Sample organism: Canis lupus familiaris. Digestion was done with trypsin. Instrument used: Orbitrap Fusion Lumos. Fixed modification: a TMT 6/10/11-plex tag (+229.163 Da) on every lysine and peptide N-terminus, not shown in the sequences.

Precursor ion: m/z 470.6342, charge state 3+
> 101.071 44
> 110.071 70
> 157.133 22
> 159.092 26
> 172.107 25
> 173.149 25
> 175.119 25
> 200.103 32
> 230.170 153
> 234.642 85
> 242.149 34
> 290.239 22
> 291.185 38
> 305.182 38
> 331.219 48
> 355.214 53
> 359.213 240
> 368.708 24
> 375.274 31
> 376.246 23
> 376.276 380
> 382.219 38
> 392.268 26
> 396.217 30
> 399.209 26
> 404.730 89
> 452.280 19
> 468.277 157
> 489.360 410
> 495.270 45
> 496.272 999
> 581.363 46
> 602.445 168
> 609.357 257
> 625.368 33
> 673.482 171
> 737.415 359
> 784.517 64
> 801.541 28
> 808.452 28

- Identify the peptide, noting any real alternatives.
  EHIQALLK
Confidence: 99%
Competing matches: none found

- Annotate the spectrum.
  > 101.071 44 [immonium Q]
> 110.071 70 [immonium H]
> 157.133 22 [unassigned]
> 159.092 26 [unassigned]
> 172.107 25 [int QA-CO]
> 173.149 25 [unassigned]
> 175.119 25 [unassigned]
> 200.103 32 [int QA]
> 230.170 153 [intact tag]
> 234.642 85 [unassigned]
> 242.149 34 [int IQ]
> 290.239 22 [unassigned]
> 291.185 38 [unassigned]
> 305.182 38 [b(3)++]
> 331.219 48 [a(1)]
> 355.214 53 [unassigned]
> 359.213 240 [b(1)]
> 368.708 24 [unassigned]
> 375.274 31 [unassigned]
> 376.246 23 [unassigned]
> 376.276 380 [y(1)]
> 382.219 38 [unassigned]
> 392.268 26 [unassigned]
> 396.217 30 [b(5)-NH3++]
> 399.209 26 [unassigned]
> 404.730 89 [b(5)++]
> 452.280 19 [unassigned]
> 468.277 157 [a(2)]
> 489.360 410 [y(2)]
> 495.270 45 [unassigned]
> 496.272 999 [b(2)]
> 581.363 46 [a(3)]
> 602.445 168 [y(3)]
> 609.357 257 [b(3)]
> 625.368 33 [unassigned]
> 673.482 171 [y(4)]
> 737.415 359 [b(4)]
> 784.517 64 [y(5)-NH3]
> 801.541 28 [y(5)]
> 808.452 28 [b(5)]

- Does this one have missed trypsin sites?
  No missed sites.

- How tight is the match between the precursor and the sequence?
  The theoretical value, m/z 470.6342, yields a relative error of 0.0 ppm.